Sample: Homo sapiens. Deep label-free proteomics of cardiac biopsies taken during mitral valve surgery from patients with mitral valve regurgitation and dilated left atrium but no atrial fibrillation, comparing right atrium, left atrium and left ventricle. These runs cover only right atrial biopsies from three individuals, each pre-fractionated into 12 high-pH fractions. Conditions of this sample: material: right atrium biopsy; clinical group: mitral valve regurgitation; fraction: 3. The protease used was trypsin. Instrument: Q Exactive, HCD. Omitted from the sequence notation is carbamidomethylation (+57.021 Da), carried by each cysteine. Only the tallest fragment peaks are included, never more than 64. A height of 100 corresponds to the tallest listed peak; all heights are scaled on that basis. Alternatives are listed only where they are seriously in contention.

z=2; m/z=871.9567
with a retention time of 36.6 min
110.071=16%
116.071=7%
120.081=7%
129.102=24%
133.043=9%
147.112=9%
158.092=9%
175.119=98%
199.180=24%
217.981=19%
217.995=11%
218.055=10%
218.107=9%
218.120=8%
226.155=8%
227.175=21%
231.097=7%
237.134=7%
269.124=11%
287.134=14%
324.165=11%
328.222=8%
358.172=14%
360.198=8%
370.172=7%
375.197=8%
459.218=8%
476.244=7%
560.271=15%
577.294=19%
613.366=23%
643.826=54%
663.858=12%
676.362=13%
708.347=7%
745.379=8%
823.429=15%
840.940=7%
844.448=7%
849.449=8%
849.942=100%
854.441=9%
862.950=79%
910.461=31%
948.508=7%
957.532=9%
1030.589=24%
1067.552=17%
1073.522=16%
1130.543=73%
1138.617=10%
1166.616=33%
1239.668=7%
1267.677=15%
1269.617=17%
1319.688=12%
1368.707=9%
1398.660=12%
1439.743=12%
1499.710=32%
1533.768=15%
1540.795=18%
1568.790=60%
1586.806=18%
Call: ILTERGYSFVTTAER, probability 99%
PTMs: none | Theoretical neutral mass: 1741.8999 Da | Error: -0.6 ppm | Explained intensity: 65% | Bonds covered: 13 of 14 | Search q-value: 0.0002 | Neutral mass: 1741.899 Da
Annotation: {"y1": 175.119, "y3": 375.197, "y4": 476.244, "y5": 577.294, "y6": 676.362, "y7": 823.429, "y8": 910.461, "y9": 1073.522, "y10": 1130.543, "y11(2+)": 643.826, "y12(2+)": 708.347, "b2": 227.175, "b3": 328.222, "b5": 613.366, "b9": 1067.552, "b10": 1166.616, "b12": 1368.707, "b13": 1439.743, "b14": 1568.790, "y1-NH3": 158.092, "y2-NH3": 287.134, "y3-NH3": 358.172, "y4-NH3": 459.218, "y5-NH3": 560.271, "y11-NH3": 1269.617, "y12-NH3": 1398.660, "y13-NH3": 1499.710, "a2": 199.180, "a10": 1138.617, "a14": 1540.795, "parent-H2O(2+)": 862.950, "int. TE": 231.097, "F immonium": 120.081}